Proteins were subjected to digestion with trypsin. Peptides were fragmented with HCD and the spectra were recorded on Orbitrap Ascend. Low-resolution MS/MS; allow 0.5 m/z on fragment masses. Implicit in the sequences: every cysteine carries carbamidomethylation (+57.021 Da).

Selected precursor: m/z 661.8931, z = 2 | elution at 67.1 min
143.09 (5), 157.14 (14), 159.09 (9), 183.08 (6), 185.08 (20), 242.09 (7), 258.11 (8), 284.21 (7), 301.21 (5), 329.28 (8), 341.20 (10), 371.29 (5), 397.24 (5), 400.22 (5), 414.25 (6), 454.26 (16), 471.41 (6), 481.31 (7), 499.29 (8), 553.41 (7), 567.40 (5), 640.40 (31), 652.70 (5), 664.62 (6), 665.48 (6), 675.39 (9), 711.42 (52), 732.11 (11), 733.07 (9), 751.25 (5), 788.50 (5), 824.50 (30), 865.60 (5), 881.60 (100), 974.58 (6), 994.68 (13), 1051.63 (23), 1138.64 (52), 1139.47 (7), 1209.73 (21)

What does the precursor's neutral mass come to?
The calculation (m/z − 1.00728) × 2 returns 1321.772 Da.

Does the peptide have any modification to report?
Yes. Reportable: a heavy SILAC label on R13.

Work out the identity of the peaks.
242.09 [y2] | 341.20 [y3] | 454.26 [y4] | 640.40 [y5] | 711.42 [y6] | 824.50 [y7] | 881.60 [y8] | 994.68 [y9] | 1051.63 [y10] | 1138.64 [y11] | 1209.73 [y12] | 329.28 [b4] | 499.29 [b6] | 481.31 [b6-18] | 665.48 [b8-18] | 157.14 [a2] | 301.21 [a4] | 414.25 [a5] | 185.08 [y1 or b2] | 159.09 [imm W] | 1139.47 [y11 iso1]

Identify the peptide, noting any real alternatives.
IASGLGLAWIVGR[+10.0083] (99%)

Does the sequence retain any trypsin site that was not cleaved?
No missed cleavages.

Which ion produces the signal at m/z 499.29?
Identity of m/z 499.29: b6 - the first 6 residues (IASGLG), charge 1+.

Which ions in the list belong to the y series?
y2, y3, y4, y5, y6, y7, y8, y9, y10, y11 and y12.